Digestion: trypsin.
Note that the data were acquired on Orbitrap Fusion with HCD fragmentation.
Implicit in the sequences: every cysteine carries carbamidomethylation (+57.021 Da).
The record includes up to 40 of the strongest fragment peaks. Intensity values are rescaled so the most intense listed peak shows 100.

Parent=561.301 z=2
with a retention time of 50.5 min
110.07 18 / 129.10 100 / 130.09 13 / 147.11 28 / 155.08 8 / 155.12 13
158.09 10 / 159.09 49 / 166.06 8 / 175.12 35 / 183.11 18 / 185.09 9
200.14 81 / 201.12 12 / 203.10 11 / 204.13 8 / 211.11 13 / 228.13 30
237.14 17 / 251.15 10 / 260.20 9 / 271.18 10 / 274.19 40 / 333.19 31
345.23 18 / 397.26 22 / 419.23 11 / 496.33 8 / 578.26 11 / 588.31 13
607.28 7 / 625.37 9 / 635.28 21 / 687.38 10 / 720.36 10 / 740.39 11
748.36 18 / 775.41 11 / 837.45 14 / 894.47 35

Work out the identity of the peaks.
110.07 [H immonium], 129.10 [y1-H2O], 130.09 [y1-NH3], 147.11 [y1], 200.14 [a2], 211.11 [b2-NH3], 228.13 [b2], 260.20 [y2], 397.26 [y3], 419.23 [y7²⁺], 496.33 [y4], 578.26 [internal-PDEVH], 625.37 [y5], 740.39 [y6], 837.45 [y7], 894.47 [y8]

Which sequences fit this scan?
  NLGPDEVHIK	high

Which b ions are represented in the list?
b2.

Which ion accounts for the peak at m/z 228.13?
That's b2 at m/z 228.13, in other words the first 2 residues (NL), charge 1+.